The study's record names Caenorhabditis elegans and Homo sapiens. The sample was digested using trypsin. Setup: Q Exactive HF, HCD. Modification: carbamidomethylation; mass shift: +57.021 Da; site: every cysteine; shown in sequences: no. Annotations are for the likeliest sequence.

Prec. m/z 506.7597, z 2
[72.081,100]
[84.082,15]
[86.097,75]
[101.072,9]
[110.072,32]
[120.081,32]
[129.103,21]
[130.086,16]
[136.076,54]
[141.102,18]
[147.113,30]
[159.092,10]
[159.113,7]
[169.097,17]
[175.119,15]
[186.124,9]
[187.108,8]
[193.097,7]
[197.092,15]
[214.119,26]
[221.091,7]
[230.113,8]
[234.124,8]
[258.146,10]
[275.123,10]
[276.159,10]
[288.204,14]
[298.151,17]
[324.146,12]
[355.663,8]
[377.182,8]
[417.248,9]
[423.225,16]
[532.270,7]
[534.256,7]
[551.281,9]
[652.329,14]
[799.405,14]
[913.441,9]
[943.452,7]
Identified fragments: 72.081 imm V; 84.082 imm K-17; 101.072 imm Q; 120.081 imm F; 129.103 y1-18; 130.086 y1-17; 147.113 y1; 186.124 a2; 197.092 b2-17; 214.119 b2; 230.113 int. TQ; 258.146 y2-18; 276.159 y2; 377.182 int. FTQ; 423.225 y3; 534.256 y4-17; 551.281 y4; 652.329 y5; 799.405 y6; 913.441 y7
Peptide call: VNFTQFEK
Probability correct: 99%
Mods: none | Elemental formula: C47H69N11O14 | Calculated mass: 1011.5025 Da | Mass error: +2.3 ppm | Share of listed intensity explained: 53% | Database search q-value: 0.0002 | Species: Caenorhabditis elegans